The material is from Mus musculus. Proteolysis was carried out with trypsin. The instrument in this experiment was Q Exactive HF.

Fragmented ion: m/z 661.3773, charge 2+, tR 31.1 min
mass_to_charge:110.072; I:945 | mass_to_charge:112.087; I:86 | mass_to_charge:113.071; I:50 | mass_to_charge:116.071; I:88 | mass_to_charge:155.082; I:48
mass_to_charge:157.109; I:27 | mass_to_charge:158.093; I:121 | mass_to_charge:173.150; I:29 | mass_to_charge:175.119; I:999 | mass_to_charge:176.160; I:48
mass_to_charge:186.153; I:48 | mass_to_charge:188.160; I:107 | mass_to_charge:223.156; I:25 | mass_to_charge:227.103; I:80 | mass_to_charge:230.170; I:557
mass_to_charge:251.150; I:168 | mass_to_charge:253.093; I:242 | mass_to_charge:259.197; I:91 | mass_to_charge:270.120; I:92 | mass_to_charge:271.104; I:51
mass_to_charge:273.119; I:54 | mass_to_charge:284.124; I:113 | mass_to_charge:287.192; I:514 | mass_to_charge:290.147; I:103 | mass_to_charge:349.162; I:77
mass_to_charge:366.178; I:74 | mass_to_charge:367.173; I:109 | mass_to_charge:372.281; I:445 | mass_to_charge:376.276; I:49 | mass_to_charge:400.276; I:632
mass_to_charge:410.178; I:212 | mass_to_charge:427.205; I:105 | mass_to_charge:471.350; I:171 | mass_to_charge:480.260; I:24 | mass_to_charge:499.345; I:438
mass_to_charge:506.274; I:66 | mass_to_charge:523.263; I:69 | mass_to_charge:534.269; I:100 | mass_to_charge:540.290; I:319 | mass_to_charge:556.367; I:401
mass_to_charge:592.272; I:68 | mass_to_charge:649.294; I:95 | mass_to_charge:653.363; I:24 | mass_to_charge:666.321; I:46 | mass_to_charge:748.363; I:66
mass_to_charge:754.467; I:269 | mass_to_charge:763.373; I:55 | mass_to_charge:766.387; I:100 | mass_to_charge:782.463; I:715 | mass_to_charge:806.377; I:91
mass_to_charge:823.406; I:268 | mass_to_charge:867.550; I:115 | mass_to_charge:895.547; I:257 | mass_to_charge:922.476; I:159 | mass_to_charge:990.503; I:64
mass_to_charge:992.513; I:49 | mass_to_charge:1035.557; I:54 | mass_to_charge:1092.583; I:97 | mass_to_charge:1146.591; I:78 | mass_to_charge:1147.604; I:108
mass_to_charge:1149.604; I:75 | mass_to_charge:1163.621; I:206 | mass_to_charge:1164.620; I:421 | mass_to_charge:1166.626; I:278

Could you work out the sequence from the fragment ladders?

The neutral mass is 1320.740 Da for the 2+ precursor at m/z 661.3773.

y-ion ladder, read starting at the C-terminus, from H2O plus a proton (19.018):
y1 175.119: +156.101 = R
y2 290.147: +115.028 = D
y3 427.205: +137.058 = H
y4 540.290: +113.085 = L/I
y6 766.387: +226.097 = tentatively E + P, order unknown
y7 823.406: +57.019 = G
y8 922.476: +99.070 = V
y9 1035.557: +113.081 = L/I
Last y ion to MH+: 286.19 = G with the terminal +229.16

b ladder from the N-terminus, baseline proton = 1.007:
b1 287.192: +286.185 = G with the terminal +229.16
b2 400.276: +113.084 = L/I
b3 499.345: +99.069 = V
b4 556.367: +57.022 = G
b6 782.463: +226.096 = tentatively E + P, order unknown
b7 895.547: +113.084 = L/I
MH+ minus water minus the last b ion: 408.19 = a stretch that the mass alone does not identify

These steps get as far as (+229.16)-GLVG[226.096]LHDR, leaving the gaps open. Mass does not tell L from I, so L stands for either.

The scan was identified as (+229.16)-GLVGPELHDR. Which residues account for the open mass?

226.096: PE, 226.095 by calculation
Total: 1320.735 Da calculated, 1320.740 Da from the precursor.

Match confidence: 0.99
Peaks accounted for:
| m/z | ion |
|---|---|
| 175.12 | y1 |
| 110.07 | H immonium |
| 782.46 | b6 |
| 400.28 | b2 |
| 230.17 | intact tag |
| 287.19 | b1 |
| 372.28 | a2 |
| 499.35 | b3 |
| 556.37 | b4 |
| 540.29 | y4 |
| 754.47 | a6 |
| 823.41 | y7 |
| 895.55 | b7 |
| 253.09 | internal HD |
| 410.18 | y3-NH3 |
| 471.35 | a3 |
| 251.15 | internal LH |
| 922.48 | y8 |
| 158.09 | y1-NH3 |
| 867.55 | a7 |
| 284.12 | internal GPE |
| 427.21 | y3 |
| 290.15 | y2 |
| 766.39 | y6 |
| 806.38 | y7-NH3 |
| 259.20 | a1 |
| 112.09 | R-NH3 immonium |
| 227.10 | internal PE |
| 366.18 | internal LHD |
| 523.26 | y4-NH3 |
| 592.27 | internal PELHD |
| 273.12 | y2-NH3 |
| 1035.56 | y9 |
| 155.08 | internal GP |
| 157.11 | y1-H2O |
| 223.16 | internal LH-CO |